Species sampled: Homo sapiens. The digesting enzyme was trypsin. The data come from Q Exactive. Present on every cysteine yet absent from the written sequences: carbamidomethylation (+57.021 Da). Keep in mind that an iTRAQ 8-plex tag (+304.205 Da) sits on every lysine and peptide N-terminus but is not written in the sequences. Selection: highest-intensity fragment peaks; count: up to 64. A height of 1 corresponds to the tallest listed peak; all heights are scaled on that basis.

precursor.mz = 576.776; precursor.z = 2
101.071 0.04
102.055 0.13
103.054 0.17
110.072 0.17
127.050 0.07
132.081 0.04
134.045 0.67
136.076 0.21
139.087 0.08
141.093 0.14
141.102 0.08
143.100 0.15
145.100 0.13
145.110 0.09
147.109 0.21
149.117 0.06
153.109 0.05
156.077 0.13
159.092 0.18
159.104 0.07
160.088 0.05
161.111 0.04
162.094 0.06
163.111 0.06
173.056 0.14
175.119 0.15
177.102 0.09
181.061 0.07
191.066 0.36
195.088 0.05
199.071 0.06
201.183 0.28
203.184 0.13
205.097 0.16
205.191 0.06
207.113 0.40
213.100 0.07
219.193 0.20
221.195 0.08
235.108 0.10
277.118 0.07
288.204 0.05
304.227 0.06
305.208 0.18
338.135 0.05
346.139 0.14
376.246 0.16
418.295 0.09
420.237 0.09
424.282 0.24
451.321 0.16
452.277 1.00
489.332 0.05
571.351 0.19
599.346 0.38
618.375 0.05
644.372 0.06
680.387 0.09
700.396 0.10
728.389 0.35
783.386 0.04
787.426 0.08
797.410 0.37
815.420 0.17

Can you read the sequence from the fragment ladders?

Precursor: m/z 576.776; charge: 2+; neutral mass: 1151.537 Da.

y ions: C-terminus first, starting mass water plus a proton (19.018):
y1 134.045: +115.027 = D
y2 191.066: +57.021 = G
y3 338.135: +147.069 = F
Subtract the last y ion from the whole peptide (MH+): 814.41 = an unassigned stretch

The b-ion series, read from the N-terminus, with a start of 1.007 (one proton):
b1 452.277: +451.270 = F with the terminal +304.21
b2 599.346: +147.069 = F
b3 728.389: +129.043 = E
b4 815.420: +87.031 = S
Difference between MH+ less water and the last b ion: 319.11 = an unassigned stretch

The peptide that matches is FFESFGD, with a calculated mass of 1151.544 Da.

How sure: firm
Identified fragments:
E immonium 102.055
y1 134.045
y2-H2O 173.056
int FG-CO 177.102
y2 191.066
int FG 205.097
int SF-CO 207.113
int SF 235.108
int FE 277.118
y3 338.135
a1 424.282
b1 452.277
a2 571.351
b2 599.346
a3 700.396
b3 728.389
a4 787.426
b4-H2O 797.410
b4 815.420